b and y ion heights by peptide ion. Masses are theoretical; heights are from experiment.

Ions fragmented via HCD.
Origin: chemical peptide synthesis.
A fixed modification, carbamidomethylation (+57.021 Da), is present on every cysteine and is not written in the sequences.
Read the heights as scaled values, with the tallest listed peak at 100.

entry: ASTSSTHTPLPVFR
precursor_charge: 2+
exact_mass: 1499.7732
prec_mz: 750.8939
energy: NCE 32
mz: [159.076, 175.119, 260.124, 322.187, 347.156, 483.780, 518.309, 577.819, 621.336, 631.393, 671.859, 672.295, 715.375, 728.445, 773.342, 829.493, 966.552, 983.479, 1067.600, 1154.632, 1241.664]
intensity: [2, 14, 1, 5, 2, 5, 19, 4, 8, 3, 8, 9, 8, 100, 17, 43, 31, 5, 14, 11, 5]
assignment: ["b2", "y1", "b3", "y2", "b4", "y8^2", "y4", "y10^2", "y11^2", "y5", "y12^2", "b7", "y13^2", "y6", "b8", "y7", "y8", "b10", "y9", "y10", "y11"]

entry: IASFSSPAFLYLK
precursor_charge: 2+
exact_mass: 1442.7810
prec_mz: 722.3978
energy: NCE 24
mz: [147.113, 185.128, 260.197, 272.160, 419.229, 423.260, 426.255, 469.771, 506.261, 536.344, 586.821, 593.293, 630.337, 665.856, 683.413, 754.450, 851.503, 908.451, 938.535, 1021.535, 1025.567, 1172.635, 1184.599, 1259.667, 1330.704]
intensity: [6, 61, 8, 29, 5, 14, 4, 2, 4, 8, 4, 3, 12, 4, 4, 3, 76, 2, 52, 2, 100, 31, 2, 81, 19]
assignment: ["y1", "b2", "y2", "b3", "b4", "y3", "y7^2", "y8^2", "b5", "y4", "y10^2", "b6", "y11^2", "y12^2", "y5", "y6", "y7", "b9", "y8", "b10", "y9", "y10", "b11", "y11", "y12"]

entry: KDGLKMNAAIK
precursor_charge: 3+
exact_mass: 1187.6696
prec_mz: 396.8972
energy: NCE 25
mz: [147.113, 244.129, 260.197, 324.181, 331.234, 337.189, 388.228, 402.271, 414.235, 429.729, 444.770, 465.247, 473.281, 516.314, 521.789, 530.795, 542.330, 647.354, 673.370, 775.449, 929.487]
intensity: [36, 8, 11, 5, 8, 3, 12, 12, 9, 5, 3, 12, 38, 24, 9, 100, 11, 27, 2, 8, 11]
assignment: ["y1", "b2", "y2", "y6^2", "y3", "b6^2", "y7^2", "y4", "b4", "b8^2", "y8^2", "b9^2", "y9^2", "y5", "b10^2", "y10^2", "b5", "y6", "b6", "y7", "b9"]